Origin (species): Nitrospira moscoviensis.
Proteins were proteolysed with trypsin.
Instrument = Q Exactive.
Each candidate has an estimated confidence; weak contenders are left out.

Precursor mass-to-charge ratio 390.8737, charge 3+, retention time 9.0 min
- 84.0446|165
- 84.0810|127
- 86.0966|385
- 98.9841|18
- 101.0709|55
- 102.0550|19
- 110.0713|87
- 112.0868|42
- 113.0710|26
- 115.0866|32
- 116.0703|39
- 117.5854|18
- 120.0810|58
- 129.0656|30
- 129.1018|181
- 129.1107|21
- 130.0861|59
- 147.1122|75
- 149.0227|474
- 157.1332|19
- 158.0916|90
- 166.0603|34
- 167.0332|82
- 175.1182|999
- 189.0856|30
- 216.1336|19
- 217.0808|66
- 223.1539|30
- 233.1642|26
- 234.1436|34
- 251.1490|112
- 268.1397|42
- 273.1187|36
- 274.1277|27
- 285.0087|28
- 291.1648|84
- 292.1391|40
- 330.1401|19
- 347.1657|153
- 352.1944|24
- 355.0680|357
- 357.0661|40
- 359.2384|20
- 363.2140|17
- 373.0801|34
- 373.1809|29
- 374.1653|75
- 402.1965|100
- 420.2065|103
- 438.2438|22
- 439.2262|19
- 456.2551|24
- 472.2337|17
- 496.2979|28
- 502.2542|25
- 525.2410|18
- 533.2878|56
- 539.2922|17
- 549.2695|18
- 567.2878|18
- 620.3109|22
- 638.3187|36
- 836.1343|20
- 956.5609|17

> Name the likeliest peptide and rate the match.
1. IHTSQAIEGSK [secure]

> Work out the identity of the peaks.
m/z 147.1122: y1
m/z 234.1436: y2
m/z 291.1648: y3
m/z 420.2065: y4
m/z 533.2878: y5
m/z 251.1490: b2
m/z 352.1944: b3
m/z 439.2262: b4
m/z 567.2878: b5
m/z 638.3187: b6
m/z 129.1018: y1-H2O
m/z 130.0861: y1-NH3
m/z 216.1336: y2-H2O
m/z 402.1965: y4-H2O
m/z 549.2695: b5-H2O
m/z 620.3109: b6-H2O
m/z 223.1539: a2
m/z 539.2922: a5
m/z 84.0446: E-H2O immonium
m/z 84.0810: K-NH3 immonium
m/z 86.0966: L/I immonium
m/z 101.0709: Q immonium
m/z 102.0550: E immonium
m/z 110.0713: H immonium

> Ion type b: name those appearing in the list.
b2, b3, b4, b5 and b6.

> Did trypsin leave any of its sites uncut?
No missed sites.

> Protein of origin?
Small metal-binding protein (NITMOv2_0135, A0A0K2G6L8), residues 108 to 118.